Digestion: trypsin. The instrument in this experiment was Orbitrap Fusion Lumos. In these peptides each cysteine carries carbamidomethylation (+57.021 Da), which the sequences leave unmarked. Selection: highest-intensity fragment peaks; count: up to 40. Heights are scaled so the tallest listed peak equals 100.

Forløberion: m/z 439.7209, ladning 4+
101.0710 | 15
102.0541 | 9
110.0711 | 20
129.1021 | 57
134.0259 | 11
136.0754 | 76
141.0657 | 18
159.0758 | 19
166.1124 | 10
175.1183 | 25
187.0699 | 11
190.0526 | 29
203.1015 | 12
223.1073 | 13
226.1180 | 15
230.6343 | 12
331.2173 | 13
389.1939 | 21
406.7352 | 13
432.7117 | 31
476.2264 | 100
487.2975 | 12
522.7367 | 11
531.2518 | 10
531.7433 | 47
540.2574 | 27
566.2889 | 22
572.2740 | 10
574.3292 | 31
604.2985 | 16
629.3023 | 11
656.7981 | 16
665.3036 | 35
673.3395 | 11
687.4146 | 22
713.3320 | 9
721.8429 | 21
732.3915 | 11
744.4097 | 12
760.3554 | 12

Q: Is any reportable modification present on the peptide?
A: The answer is no.

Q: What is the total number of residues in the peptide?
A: The peptide has 15 residues.

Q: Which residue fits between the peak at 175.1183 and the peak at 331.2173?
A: That is a gap of 156.0990, so it matches arginine (R) (residue mass 156.1011).

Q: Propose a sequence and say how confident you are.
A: ANKISYQSSSTEERR
Confidence in the match: 0.99

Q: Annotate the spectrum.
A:
mz,ion
101.07,immonium Q
102.05,immonium E
136.08,immonium Y
166.11,y2^2
175.12,y1
230.63,y3^2
331.22,y2
389.19,y6^2
432.71,y7^2
476.23,y8^2
531.25,y9-18^2
531.74,y9-17^2
540.26,y9^2
572.27,y4-17
656.80,y11-17^2
665.30,y11^2
713.33,b13^2
721.84,y12^2
760.36,y6-17

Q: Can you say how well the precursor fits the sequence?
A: The theoretical value, m/z 439.7210, yields a relative error of -0.1 ppm.

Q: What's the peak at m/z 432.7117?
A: The signal at m/z 432.7117 is annotated y7^2: the last 7 residues (SSTEERR), charge 2+.

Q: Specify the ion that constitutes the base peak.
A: m/z 476.2264 represents y8^2, namely the last 8 residues (SSSTEERR), charge 2+.